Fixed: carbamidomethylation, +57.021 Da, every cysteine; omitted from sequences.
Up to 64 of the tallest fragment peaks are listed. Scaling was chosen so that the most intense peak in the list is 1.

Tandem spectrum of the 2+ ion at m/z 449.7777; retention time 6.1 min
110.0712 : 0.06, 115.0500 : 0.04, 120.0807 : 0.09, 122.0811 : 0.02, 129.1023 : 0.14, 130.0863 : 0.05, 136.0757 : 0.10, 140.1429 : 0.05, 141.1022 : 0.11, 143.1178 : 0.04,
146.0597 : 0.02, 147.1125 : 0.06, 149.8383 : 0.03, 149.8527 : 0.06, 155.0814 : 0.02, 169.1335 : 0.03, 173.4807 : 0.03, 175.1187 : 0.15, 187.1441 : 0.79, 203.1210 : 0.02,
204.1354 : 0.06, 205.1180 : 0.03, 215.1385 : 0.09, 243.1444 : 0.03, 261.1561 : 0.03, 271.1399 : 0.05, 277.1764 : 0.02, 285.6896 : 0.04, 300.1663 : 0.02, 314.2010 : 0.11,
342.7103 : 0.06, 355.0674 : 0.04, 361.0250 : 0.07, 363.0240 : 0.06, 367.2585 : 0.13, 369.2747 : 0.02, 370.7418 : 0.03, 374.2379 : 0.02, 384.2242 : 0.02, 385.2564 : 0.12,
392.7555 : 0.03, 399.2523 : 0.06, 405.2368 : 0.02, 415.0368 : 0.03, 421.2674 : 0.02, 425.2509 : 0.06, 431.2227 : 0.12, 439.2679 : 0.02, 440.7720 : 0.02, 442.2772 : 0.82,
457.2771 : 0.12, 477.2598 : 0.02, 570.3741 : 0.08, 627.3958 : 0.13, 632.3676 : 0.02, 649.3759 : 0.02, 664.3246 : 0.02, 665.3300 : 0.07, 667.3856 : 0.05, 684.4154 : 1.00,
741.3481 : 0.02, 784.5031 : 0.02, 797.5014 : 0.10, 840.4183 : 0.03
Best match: TLK(gg)GPLR
Estimated probability: 0.99
PTMs: a diglycine remnant of ubiquitin on K3
Formula: C39H71N13O11
Backbone bonds with an ion: 5 of 6
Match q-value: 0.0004
Species: Mus musculus
Order not shown by the fragments: P5-L6
Fragment ions:
y5	684.4154
y4	442.2772
a2	187.1441
y1	175.1187
y3	385.2564
b3	457.2771
y6	797.5014
b2	215.1385
y5++	342.7103
y4-NH3	425.2509
y6++	399.2523
y5-NH3	667.3856
b3-H2O	439.2679
GP internal	155.0814
p-H2O++	440.7720
K(gg)G internal	300.1663

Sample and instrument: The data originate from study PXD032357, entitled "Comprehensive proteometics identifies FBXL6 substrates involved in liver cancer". The sample originates from Mus musculus. Conditions of this sample: material: liver tissue; health: normal tissue. The digesting enzyme was trypsin. Instrument: Orbitrap Fusion (fragmentation by HCD).